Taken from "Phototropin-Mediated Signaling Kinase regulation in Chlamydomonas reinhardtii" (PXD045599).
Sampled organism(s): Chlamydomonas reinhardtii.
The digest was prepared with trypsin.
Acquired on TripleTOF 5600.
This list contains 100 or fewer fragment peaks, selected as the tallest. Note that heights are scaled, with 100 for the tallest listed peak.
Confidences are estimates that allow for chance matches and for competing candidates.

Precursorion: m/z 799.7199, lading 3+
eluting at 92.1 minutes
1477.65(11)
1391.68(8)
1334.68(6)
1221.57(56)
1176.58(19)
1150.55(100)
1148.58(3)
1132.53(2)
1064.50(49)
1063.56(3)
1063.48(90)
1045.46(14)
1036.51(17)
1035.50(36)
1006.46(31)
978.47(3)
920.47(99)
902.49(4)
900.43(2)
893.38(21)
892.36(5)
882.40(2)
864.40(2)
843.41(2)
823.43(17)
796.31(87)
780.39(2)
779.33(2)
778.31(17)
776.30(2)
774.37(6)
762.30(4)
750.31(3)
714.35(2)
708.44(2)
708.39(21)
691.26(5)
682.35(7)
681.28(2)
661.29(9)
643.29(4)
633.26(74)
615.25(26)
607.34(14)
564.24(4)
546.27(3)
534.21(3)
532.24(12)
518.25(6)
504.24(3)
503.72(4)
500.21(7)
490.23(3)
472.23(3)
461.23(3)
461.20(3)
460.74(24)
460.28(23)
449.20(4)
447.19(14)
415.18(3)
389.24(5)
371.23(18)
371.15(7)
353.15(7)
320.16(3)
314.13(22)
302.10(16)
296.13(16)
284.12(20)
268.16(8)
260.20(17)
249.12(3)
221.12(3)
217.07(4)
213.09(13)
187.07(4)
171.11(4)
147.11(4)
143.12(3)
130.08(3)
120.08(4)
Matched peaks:
260.20 y(2)
389.24 y(3)
460.28 y(4)
607.34 y(5)
708.39 y(6)
823.43 y(7)
920.47 y(8)
460.74 y(8)²⁺
1035.50 y(9)
518.25 y(9)²⁺
1150.55 y(10)
1221.57 y(11)
1391.68 y(13)
447.19 b(4)
534.21 b(5)
681.28 b(6)
796.31 b(7)
893.38 b(8)
1006.46 b(9)
1063.48 b(10)
1176.58 b(11)
1477.65 b(14)
371.23 y(3)-H2O
1132.53 y(10)-H2O
778.31 b(7)-H2O
1045.46 b(10)-H2O
213.09 DP internal
296.13 PDT-H2O internal
302.10 ADD internal
314.13 PDT internal
320.16 TFA internal
371.15 PGES internal
449.20 TFAE internal
532.24 PDTFA internal
633.26 PGESFD internal
661.29 PDTFAE internal
120.08 F immonium
Call: YPGESFDPLGLADDPDTFAELK, 90%; or PYGESFDPLGLADDPDTFAELK, 5%
The peaks leave doubt about the order of one residue pair.
Elemental formula: C109H157N23O38
Mass error: +13.3 ppm
Explained intensity: 77%
Bonds covered: 17 of 21
Termini: one end was not made by the enzyme